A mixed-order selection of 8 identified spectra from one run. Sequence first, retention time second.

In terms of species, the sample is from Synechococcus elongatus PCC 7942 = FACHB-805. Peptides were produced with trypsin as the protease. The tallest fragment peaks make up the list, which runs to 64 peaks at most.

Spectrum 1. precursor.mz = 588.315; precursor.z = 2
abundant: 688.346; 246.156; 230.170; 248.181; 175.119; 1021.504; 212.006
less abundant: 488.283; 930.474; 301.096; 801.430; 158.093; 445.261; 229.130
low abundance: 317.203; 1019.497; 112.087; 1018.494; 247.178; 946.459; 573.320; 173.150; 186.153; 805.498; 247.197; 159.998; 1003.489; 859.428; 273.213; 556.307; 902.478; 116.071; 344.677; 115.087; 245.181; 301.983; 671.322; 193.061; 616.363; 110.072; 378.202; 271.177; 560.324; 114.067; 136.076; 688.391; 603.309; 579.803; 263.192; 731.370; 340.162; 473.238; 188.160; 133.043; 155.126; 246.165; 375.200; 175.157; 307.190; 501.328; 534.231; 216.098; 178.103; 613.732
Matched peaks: 112.087: immonium R-NH3; 158.093: y1-NH3; 175.119: y1; 229.130: y2-NH3; 230.170: whole tag; 246.156: y2; 317.203: b1; 375.200: y3; 445.261: b2; 488.283: y4; 573.320: b3; 579.803: prec-NH3^2+; 603.309: y5; 671.322: b4-NH3; 688.346: b4; 731.370: y6; 801.430: b5; 859.428: y7; 902.478: a6; 930.474: b6
First choice: [+229.1629]-SQQDIEAR (99%)
RT: 17.7 min

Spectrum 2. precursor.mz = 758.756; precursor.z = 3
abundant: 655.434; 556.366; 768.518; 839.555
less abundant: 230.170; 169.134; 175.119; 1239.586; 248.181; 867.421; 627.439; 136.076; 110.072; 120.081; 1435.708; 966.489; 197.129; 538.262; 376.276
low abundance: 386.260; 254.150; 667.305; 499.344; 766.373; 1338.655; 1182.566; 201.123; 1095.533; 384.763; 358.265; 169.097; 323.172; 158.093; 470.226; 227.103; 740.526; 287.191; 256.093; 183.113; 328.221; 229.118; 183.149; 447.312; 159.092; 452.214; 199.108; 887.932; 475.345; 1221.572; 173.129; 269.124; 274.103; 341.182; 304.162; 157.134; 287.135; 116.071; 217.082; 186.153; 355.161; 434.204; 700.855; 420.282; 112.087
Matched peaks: 112.087: immonium R-NH3; 120.081: immonium F; 158.093: y1-NH3; 169.097: AP internal; 169.134: PV-CO internal; 173.129: VT-CO internal; 175.119: y1; 183.113: VT-H2O internal; 197.129: PV internal; 201.123: VT internal; 217.082: SE internal; 229.118: EV internal; 230.170: whole tag; 254.150: PVG internal; 256.093: GSE-H2O internal; 274.103: GSE internal; 287.135: y2-NH3; 287.191: b1; 304.162: y2; 341.182: PVGS internal; 358.265: a2; 386.260: b2; 434.204: y3-NH3; 470.226: PVGSE internal; 499.344: b3; 538.262: y4; 556.366: b4; 627.439: a5; 655.434: b5; 667.305: y5; 740.526: a6; 766.373: y6; 768.518: b6; 839.555: b7; 867.421: y7; 966.489: y8; 1095.533: y9; 1182.566: y10; 1221.572: y11-H2O; 1239.586: y11; 1338.655: y12; 1435.708: y13
First choice: [+229.1629]-GVLGVLAPVGSEVTVESFER (99%)
RT: 88.5 min

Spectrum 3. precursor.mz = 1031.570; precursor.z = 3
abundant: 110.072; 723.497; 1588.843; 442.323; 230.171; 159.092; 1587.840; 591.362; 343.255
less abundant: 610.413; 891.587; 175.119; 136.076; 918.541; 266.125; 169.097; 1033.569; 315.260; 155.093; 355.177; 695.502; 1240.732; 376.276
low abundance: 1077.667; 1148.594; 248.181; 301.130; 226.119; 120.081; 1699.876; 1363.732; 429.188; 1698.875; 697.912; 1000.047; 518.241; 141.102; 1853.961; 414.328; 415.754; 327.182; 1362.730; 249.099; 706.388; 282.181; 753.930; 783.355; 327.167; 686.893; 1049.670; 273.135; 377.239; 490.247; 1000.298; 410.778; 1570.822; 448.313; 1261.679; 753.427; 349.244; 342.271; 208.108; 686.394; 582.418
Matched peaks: 110.072: immonium H; 120.081: immonium F; 136.076: immonium Y; 141.102: PA-CO internal; 159.092: immonium W; 169.097: PA internal; 175.119: y1; 226.119: QP internal; 230.171: whole tag; 266.125: HQ internal; 273.135: YH-CO internal; 282.181: PAI internal; 301.130: YH internal; 315.260: a1; 327.167: PQT internal; 343.255: b1; 355.177: PAW internal; 414.328: a2; 429.188: YHQ internal; 442.323: b2; 518.241: PAWY internal; 582.418: a4; 591.362: y5; 610.413: b4; 695.502: a5; 706.388: y6; 723.497: b5; 753.427: b11^2+; 753.930: b11^2+ M+1; 783.355: PAWYHQ internal; 891.587: b7; 918.541: y8; 1033.569: y9; 1049.670: a8; 1077.667: b8; 1148.594: y10; 1240.732: b9; 1261.679: y11; 1362.730: y12; 1363.732: y12 M+1; 1570.822: y14-NH3; 1587.840: y14; 1588.843: y14 M+1; 1698.875: y15-NH3; 1699.876: y15-NH3 M+1
First choice: [+229.1629]-IVPAIPAWYHQPQTIDDLVDFVVAR (99%)
RT: 105.0 min

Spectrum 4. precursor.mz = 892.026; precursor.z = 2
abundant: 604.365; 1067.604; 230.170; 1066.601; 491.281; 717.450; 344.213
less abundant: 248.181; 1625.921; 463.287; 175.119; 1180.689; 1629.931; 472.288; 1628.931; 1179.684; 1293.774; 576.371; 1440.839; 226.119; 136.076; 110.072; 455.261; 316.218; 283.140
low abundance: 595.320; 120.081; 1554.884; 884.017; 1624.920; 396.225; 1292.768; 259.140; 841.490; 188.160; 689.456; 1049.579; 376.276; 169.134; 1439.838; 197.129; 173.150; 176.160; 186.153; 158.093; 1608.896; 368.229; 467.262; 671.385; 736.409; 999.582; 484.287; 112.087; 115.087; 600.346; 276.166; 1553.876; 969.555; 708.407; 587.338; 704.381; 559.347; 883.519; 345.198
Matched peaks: 112.087: immonium R-NH3; 120.081: immonium F; 158.093: y1-NH3; 169.134: PV-CO internal; 175.119: y1; 197.129: PV internal; 226.119: PQ internal; 230.170: whole tag; 259.140: y2-NH3; 276.166: y2; 283.140: PQG internal; 316.218: a1; 344.213: b1; 396.225: LPQG internal; 455.261: y4-NH3; 463.287: a2; 467.262: PQGLA internal; 472.288: y4; 491.281: b2; 576.371: a3; 587.338: b3-NH3; 595.320: PQGLAQ internal; 600.346: y5; 604.365: b3; 671.385: y6; 689.456: a4; 717.450: b4; 841.490: y8; 883.519: prec-NH3^2+; 969.555: y9; 999.582: b7; 1049.579: y10-NH3; 1066.601: y10; 1067.604: y10 M+1; 1179.684: y11; 1180.689: y11 M+1; 1292.768: y12; 1439.838: y13
First choice: [+229.1629]-NFLLPQGLAQPVTR (99%)
RT: 73.1 min

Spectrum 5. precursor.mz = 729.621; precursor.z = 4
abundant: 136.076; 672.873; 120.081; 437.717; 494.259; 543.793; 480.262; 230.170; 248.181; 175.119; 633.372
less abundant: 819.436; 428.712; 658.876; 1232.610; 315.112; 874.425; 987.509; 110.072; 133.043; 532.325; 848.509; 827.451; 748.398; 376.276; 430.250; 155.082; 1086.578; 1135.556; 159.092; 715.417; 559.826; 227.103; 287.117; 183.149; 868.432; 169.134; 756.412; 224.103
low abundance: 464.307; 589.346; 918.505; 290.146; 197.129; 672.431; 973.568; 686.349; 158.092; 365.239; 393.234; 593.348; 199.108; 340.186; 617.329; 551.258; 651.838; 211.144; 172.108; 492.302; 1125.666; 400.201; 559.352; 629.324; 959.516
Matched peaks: 110.072: immonium H; 120.081: immonium F; 133.043: immonium C(cam); 136.076: immonium Y; 155.082: PG internal; 158.092: y1-NH3; 175.119: y1; 183.149: PL-CO internal; 199.108: TP internal; 211.144: PL internal; 230.170: whole tag; 315.112: PGC[+57.0215] internal; 400.201: b5-H2O^2+; 428.712: b6-H2O^2+; 437.717: b6^2+; 494.259: b7^2+; 532.325: y4; 543.793: b8^2+; 617.329: b9^2+; 629.324: b3; 633.372: y5; 651.838: b10-H2O^2+; 748.398: y6; 819.436: y7; 874.425: b6; 918.505: y8; 959.516: a7; 987.509: b7; 1086.578: b8; 1135.556: y10; 1232.610: y11
First choice: [+229.1629]-FHDSTGIVFSSLYPGC[+57.0215]VADTPLFR (99%)
RT: 87.9 min

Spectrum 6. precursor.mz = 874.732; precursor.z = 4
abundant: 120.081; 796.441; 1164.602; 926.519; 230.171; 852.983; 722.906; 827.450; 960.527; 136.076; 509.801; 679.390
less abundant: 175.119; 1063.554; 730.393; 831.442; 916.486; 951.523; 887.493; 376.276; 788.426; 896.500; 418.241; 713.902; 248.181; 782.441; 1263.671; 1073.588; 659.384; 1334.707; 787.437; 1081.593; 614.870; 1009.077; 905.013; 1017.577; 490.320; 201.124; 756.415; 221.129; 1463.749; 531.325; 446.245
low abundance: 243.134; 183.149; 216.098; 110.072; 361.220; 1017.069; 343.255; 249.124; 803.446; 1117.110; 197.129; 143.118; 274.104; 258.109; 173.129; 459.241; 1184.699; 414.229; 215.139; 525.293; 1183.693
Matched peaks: 120.081: immonium F; 173.129: LS-CO internal; 175.119: y1; 201.124: LS internal; 215.139: LE-CO internal; 216.098: SQ internal; 221.129: TF-CO internal; 230.171: whole tag; 243.134: LE internal; 249.124: TF internal; 258.109: QE internal; 361.220: y3; 418.241: y4; 446.245: b2; 509.801: b5^2+; 531.325: y5; 614.870: b7^2+; 659.384: y6; 679.390: b8^2+; 713.902: b9-H2O^2+; 722.906: b9^2+; 787.437: b10-H2O^2+; 788.426: y7; 796.441: b10^2+; 852.983: b11^2+; 887.493: b12-H2O^2+; 896.500: b12^2+; 916.486: y8; 951.523: b13-H2O^2+; 960.527: b13^2+; 1017.069: b14^2+; 1017.577: b14^2+ M+1; 1063.554: y9; 1081.593: b15^2+; 1117.110: b16^2+; 1164.602: y10; 1263.671: y11; 1334.707: y12; 1463.749: y13
First choice: [+229.1629]-TDSK[+229.1629]QPLESFLSQLEAVTFQEQLGSVR (90%)
RT: 106.1 min

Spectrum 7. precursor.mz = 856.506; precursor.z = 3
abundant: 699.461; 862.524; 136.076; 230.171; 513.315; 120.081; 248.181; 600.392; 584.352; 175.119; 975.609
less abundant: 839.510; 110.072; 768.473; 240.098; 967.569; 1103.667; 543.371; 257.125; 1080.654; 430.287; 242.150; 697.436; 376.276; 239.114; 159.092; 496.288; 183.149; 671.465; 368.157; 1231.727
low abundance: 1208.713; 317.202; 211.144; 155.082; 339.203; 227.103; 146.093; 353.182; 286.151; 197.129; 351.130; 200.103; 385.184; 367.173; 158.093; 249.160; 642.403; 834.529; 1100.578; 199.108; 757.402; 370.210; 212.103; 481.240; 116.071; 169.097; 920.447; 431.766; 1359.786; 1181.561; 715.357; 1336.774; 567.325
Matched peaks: 136.076: immonium Y; 158.093: y1-NH3; 169.097: AP internal; 175.119: y1; 183.149: PL-CO internal; 200.103: QA internal; 211.144: PL internal; 230.171: whole tag; 242.150: LQ internal; 257.125: QQ internal; 286.151: y2-NH3; 317.202: b1; 339.203: PLQ internal; 370.210: LQQ internal; 385.184: QQQ internal; 430.287: b2; 496.288: y4-NH3; 513.315: y4; 543.371: b3; 567.325: y5-NH3; 584.352: y5; 600.392: b4; 671.465: a5; 697.436: y6; 699.461: b5; 768.473: y7; 834.529: a6; 839.510: y8; 862.524: b6; 967.569: y9; 975.609: b7; 1080.654: y10; 1103.667: b8; 1208.713: y11; 1231.727: b9; 1336.774: y12; 1359.786: b10
First choice: [+229.1629]-SLIGVYLQQQQLQAAIAPLQR (99%)
RT: 90.8 min

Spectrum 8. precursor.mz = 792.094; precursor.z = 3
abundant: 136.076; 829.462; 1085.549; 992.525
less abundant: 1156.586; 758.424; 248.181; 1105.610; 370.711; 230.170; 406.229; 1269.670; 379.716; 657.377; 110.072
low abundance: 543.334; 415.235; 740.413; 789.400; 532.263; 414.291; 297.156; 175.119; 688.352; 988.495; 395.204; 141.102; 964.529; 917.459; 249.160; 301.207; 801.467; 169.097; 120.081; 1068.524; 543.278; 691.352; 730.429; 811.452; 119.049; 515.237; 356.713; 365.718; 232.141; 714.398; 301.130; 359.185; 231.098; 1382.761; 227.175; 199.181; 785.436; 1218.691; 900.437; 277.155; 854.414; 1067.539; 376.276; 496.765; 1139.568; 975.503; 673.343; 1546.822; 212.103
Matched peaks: 110.072: immonium H; 136.076: immonium Y; 141.102: AP-CO internal; 169.097: AP internal; 175.119: y1; 199.181: II-CO internal; 227.175: II internal; 230.170: whole tag; 232.141: y2; 249.160: YI-CO internal; 277.155: YI internal; 297.156: PAQ internal; 301.130: HY internal; 301.207: b1; 395.204: y3; 414.291: b2; 515.237: y4-NH3; 532.263: y4; 543.278: y10^2+; 543.334: b3; 657.377: b4; 688.352: y6; 730.429: a5; 740.413: b5-H2O; 758.424: b5; 789.400: y7; 801.467: a6; 811.452: b6-H2O; 829.462: b6; 900.437: y8-NH3; 917.459: y8; 964.529: a7; 975.503: b7-NH3; 988.495: y9; 992.525: b7; 1067.539: y10-H2O; 1068.524: y10-NH3; 1085.549: y10; 1105.610: b8; 1139.568: y11-NH3; 1156.586: y11; 1218.691: b9; 1269.670: y12; 1382.761: y13
First choice: [+229.1629]-AIENTAYIIAPAQTGVHYGR (99%)
RT: 55.9 min